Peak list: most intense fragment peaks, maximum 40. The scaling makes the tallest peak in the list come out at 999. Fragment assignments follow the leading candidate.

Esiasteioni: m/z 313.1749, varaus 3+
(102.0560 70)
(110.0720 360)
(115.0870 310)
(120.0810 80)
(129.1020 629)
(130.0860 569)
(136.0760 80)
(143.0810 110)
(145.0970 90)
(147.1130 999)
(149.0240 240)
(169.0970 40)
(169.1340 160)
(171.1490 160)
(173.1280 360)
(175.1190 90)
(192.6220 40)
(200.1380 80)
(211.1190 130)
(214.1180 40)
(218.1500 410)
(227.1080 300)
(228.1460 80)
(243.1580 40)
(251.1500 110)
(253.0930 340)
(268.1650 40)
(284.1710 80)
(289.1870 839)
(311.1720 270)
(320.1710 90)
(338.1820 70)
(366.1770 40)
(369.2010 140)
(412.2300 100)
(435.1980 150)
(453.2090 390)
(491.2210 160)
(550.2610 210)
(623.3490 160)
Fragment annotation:
m/z 110.07: immonium H
m/z 115.09: internal-AA-CO
m/z 129.10: y1-H2O
m/z 130.09: y1-NH3
m/z 143.08: internal-AA
m/z 145.10: y3²⁺
m/z 147.11: y1
m/z 173.13: a2
m/z 200.14: y2-H2O
m/z 218.15: y2
m/z 227.11: b4²⁺
m/z 243.16: y5²⁺
m/z 251.15: internal-IH
m/z 253.09: internal-HD
m/z 268.17: internal-PVA
m/z 289.19: y3
m/z 320.17: b3-H2O
m/z 338.18: b3
m/z 366.18: internal-IHD
m/z 369.20: y7²⁺
m/z 435.20: b4-H2O
m/z 453.21: b4
m/z 550.26: b5
Rank 1: SIHDPVAAK (0.99)
Error: -0.0 ppm; Backbone bonds with an ion: 7 of 8; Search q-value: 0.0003; Precursor neutral mass: 936.503 Da; Order taken from the database: S1-I2

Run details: The digestion used trypsin. The experiment used Q Exactive as its mass spectrometer.